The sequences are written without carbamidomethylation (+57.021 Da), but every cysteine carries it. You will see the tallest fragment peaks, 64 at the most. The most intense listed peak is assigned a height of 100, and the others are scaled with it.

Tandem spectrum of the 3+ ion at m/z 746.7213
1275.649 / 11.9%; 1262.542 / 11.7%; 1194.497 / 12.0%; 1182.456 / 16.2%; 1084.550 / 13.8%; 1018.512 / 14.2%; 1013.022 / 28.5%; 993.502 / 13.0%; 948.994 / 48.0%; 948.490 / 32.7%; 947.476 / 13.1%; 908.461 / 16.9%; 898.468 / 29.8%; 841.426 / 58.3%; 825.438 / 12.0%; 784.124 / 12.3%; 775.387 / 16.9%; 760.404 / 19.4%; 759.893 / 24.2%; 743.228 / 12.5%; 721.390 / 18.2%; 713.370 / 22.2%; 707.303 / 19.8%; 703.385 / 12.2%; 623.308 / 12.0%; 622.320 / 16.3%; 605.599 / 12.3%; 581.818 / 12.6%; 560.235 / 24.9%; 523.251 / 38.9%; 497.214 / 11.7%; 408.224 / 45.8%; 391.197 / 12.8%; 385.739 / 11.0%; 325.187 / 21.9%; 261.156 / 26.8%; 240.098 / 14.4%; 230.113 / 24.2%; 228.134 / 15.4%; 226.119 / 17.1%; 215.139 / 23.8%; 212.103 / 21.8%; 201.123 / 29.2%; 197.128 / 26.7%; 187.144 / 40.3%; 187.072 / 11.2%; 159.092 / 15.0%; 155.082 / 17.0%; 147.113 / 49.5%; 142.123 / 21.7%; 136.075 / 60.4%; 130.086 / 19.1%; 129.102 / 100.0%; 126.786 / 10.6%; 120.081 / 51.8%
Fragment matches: Imm-F (120.081), y1-H2O (129.102), y1-NH3 (130.086), Imm-Y (136.075), y1 (147.113), Imm-W (159.092), a2 (187.144), b2-H2O (197.128), int(TQ-H2O) (212.103), b2 (215.139), int(TQ) (230.113), y2 (261.156), b3-H2O (325.187), y3-NH3 (391.197), y3 (408.224), y4 (523.251), y9^2 (581.818), y5 (622.320), y6 (721.390), y12^2 (759.893), y13^2 (841.426), y15^2 (948.490), y15^2 M+1 (948.994)
Suggested sequence: LTQTLYNQNRVWVVDFNK [probable, 90%]
Mods: none; Molecular formula: C102H156N28O29; Calculated monoisotopic mass: 2237.1593 Da; Matched intensity: 60%; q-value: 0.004; Precursor neutral mass: 2237.142 Da

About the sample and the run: Enzyme: trypsin. Run on Orbitrap Exploris 480, fragmented with HCD.